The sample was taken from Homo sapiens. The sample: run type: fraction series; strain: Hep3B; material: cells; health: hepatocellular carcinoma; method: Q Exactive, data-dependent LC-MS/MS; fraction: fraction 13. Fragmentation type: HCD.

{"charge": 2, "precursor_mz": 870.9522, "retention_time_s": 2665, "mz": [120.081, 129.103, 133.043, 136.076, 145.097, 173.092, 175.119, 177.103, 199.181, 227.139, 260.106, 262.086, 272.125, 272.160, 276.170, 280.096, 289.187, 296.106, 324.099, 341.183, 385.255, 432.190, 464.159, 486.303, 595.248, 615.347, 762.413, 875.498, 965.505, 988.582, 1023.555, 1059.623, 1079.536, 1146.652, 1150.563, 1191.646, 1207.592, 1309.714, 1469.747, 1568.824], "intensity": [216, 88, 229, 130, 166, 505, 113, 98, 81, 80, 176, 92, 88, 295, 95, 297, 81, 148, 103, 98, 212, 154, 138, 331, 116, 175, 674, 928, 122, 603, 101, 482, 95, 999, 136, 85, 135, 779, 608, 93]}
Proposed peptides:
* TAVC[Carbamidomethyl]YSAIIFETPLR (prob. 99%)
Modifications: carbamidomethylation on C4; Theoretical neutral mass: 1739.8916 Da; Source protein: Eukaryotic translation initiation factor 4 gamma 1 (EIF4G1, Q04637); Protein positions: 1484-1498; Organism: Homo sapiens; Neutral mass: 1739.890 Da; Order not fixed by the main ion series: T1-A2, P13-L14
Annotated peaks:
- 1146.652: y10
- 875.498: y7
- 1309.714: y11
- 762.413: y6
- 1469.747: y12
- 988.582: y8
- 173.092: b2
- 1059.623: y9
- 486.303: y4
- 272.160: b3
- 133.043: imm(C(cam))
- 120.081: imm(F)
- 385.255: y3
- 260.106: int(VC[Carbamidomethyl])
- 615.347: y5
- 145.097: a2
- 432.190: b4
- 296.106: int(C[Carbamidomethyl]Y-CO)
- 136.076: imm(Y)
- 595.248: b5
- 175.119: y1
- 324.099: int(C[Carbamidomethyl]Y)
- 1568.824: y13